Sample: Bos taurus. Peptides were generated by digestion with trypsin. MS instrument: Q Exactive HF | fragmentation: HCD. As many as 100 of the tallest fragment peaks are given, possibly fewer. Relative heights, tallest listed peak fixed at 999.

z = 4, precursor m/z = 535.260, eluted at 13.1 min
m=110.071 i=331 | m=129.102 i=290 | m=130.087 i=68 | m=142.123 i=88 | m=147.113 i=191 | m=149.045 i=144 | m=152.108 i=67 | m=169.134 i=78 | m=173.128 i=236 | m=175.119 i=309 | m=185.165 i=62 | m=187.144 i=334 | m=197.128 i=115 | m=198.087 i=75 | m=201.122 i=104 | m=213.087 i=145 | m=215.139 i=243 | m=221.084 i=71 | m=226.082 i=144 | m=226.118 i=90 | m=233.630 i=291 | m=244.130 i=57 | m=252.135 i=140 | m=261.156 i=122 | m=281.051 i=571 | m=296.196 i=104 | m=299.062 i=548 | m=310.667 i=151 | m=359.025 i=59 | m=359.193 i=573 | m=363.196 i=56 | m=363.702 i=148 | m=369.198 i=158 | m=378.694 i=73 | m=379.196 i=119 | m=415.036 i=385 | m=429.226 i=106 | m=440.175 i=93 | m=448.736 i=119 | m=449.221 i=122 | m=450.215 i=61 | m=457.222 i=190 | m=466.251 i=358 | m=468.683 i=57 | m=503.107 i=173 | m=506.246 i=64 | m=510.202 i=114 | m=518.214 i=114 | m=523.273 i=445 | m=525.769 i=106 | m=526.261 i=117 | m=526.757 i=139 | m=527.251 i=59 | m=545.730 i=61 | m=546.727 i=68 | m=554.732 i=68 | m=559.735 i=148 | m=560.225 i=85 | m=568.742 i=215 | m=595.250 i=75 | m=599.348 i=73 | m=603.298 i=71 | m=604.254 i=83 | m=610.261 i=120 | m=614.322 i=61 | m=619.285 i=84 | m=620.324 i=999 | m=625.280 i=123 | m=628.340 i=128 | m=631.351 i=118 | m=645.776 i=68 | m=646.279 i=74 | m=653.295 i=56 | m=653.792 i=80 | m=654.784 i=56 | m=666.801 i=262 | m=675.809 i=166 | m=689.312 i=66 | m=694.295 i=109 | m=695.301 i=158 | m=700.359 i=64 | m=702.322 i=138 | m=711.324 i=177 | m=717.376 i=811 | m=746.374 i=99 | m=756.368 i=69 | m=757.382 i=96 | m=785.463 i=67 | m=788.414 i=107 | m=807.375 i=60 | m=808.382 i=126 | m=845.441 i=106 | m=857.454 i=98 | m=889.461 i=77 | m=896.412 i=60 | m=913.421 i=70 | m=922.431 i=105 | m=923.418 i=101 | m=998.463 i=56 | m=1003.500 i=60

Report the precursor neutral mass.
By the relation M = (m/z − 1.00728) × 4, M is 2137.011 Da.

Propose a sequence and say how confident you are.
LTVASHEEMHNTAPPGPGHR
Posterior probability: 0.99

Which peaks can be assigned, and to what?
175.119 is y_1 +R, 369.198 is y_3 +GH, 466.251 is y_4 +P, 233.630 is y_4++, 523.273 is y_5 +G, 620.324 is y_6 +P, 310.667 is y_6++, 717.376 is y_7 +P, 359.193 is y_7++, 788.414 is y_8 +A, 889.461 is y_9 +T, 1003.500 is y_10 +N, 215.139 is b_2 +LT, 998.463 is b_9, 625.280 is b_11++ +HN, 675.809 is b_12++ +T, 711.324 is b_13++ +A, 808.382 is b_15++ +PP, 449.221 is y_4-NH3, 506.246 is y_5-NH3, 603.298 is y_6-NH3, 700.359 is y_7-NH3, 197.128 is b_2-H2O, 296.196 is b_3-H2O, 666.801 is b_12-H2O++, 702.322 is b_13-H2O++, 187.144 is a_2, 173.128 is int TV-CO, 201.122 is int TV, 252.135 is int PPG, 110.071 is H immonium

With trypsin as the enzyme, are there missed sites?
There are none.

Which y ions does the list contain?
y1, y3, y4, y5, y6, y7, y8, y9 and y10.

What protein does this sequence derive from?
Protein S100-A9 (S100A9, A0A3Q8WRY0), residues 86 to 105.

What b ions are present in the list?
b2, b9, b11, b12, b13 and b15.